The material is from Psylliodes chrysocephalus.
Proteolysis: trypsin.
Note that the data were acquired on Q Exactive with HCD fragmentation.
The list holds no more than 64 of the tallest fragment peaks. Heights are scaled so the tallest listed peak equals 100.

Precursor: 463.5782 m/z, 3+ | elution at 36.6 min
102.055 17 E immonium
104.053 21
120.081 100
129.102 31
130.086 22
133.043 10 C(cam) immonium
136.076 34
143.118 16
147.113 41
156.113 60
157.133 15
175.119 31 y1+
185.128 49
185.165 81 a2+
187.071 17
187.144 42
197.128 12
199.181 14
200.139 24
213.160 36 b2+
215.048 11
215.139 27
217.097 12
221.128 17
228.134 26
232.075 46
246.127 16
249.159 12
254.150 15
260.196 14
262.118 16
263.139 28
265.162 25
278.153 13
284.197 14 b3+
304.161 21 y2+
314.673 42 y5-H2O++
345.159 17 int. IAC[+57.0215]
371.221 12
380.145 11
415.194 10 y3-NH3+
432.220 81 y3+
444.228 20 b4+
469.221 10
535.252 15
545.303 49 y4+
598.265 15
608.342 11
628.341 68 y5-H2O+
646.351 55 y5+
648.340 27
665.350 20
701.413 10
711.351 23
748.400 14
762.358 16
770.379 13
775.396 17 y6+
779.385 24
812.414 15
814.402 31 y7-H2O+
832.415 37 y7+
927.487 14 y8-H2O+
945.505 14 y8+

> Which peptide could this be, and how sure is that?
VIAC[+57.0215]IGETLQER
Assignment confidence: high, 99%

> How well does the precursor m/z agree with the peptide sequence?
Since the calculated m/z is 463.5783, the error works out to -0.1 ppm.